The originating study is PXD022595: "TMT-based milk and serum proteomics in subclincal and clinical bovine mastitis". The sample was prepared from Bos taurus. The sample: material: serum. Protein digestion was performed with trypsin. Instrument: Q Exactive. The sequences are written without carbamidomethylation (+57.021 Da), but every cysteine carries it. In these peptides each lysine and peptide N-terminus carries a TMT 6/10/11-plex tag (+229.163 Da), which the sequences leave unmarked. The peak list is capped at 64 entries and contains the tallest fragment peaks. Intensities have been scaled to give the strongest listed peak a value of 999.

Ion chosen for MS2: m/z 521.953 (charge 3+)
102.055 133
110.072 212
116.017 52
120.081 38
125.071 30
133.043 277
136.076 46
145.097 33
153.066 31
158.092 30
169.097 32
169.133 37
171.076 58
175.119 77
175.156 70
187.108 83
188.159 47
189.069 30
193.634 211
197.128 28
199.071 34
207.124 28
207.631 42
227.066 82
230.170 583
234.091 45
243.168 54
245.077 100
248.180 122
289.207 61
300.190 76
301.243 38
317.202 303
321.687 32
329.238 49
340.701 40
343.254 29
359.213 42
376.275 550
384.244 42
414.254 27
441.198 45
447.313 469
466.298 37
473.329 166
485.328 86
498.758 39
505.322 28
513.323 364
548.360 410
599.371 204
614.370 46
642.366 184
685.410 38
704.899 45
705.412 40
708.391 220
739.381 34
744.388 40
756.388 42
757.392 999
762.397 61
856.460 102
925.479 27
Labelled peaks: y1 +K = 376.275; y2 +A = 447.313; y3 +T = 548.360; y4 +C = 708.391; b1 +S = 317.202; b2 +P = 414.254; b3 +V = 513.323; b4 +E = 642.366; b5 +D = 757.392; b6 +V = 856.460; b5-H2O = 739.381; a1 = 289.207; a3 = 485.328; a4 = 614.370; PV-CO internal = 169.133; PV internal = 197.128; ED-H2O internal = 227.066; ED internal = 245.077; PVED internal = 441.198; immonium E = 102.055; immonium C(cam) = 133.043; tag ion = 230.170
Leading candidate: SPVEDVCTAK (prob. 99%)
Modified residues: only the fixed ones; Theoretical neutral mass: 1562.8380 Da; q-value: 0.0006; From protein: Antithrombin-III (SERPINC1, P41361); Protein's organism: Bos taurus